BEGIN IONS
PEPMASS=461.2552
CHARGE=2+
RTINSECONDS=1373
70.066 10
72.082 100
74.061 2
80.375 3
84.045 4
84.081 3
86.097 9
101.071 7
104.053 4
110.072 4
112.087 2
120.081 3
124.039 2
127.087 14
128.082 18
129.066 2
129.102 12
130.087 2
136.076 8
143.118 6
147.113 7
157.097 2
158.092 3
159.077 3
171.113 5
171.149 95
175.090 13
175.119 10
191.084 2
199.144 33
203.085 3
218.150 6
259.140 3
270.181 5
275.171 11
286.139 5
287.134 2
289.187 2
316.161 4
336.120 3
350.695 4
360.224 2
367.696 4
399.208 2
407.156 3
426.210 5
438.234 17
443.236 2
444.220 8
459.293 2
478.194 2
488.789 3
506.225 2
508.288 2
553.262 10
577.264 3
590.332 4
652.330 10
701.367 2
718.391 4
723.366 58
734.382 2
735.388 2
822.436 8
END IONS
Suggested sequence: VVAVDYGAK (very high, 99%)
Mods: none
Elemental formula: C42H68N10O13
Error: -1.0 ppm
Source protein: Carbamoyl phosphate synthase small chain (carA, A1B413)
Location: 196-204
Species: Paracoccus denitrificans
Neutral mass: 920.496 Da
Order not shown by the fragments: none
Interpreted peaks: 147.113: y1; 218.150: y2; 275.171: y3; 438.234: y4; 553.262: y5; 652.330: y6; 723.366: y7; 822.436: y8; 199.144: b2; 270.181: b3; 129.102: y1-18; 130.087: y1-17; 171.149: a2; 101.071: internal GA-28; 129.066: internal GA; 143.118: internal VA-28; 171.113: internal VA; 286.139: internal AVD; 336.120: internal DYG; 407.156: internal DYGA; 72.082: V immonium; 84.081: K-17 immonium; 136.076: Y immonium
Likely co-fragmented peptide: AMQMVAAAK, 2+, precursor 460.74. Ions: 203.085: b2; 289.187: y3; 360.224: y4; 459.293: y5; 590.332: y6; 718.391: y7

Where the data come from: Sample origin: Paracoccus denitrificans SD1. The sample: material: cells. Proteolysis was carried out with trypsin. MS instrument: Orbitrap Exploris 480 | fragmentation: HCD.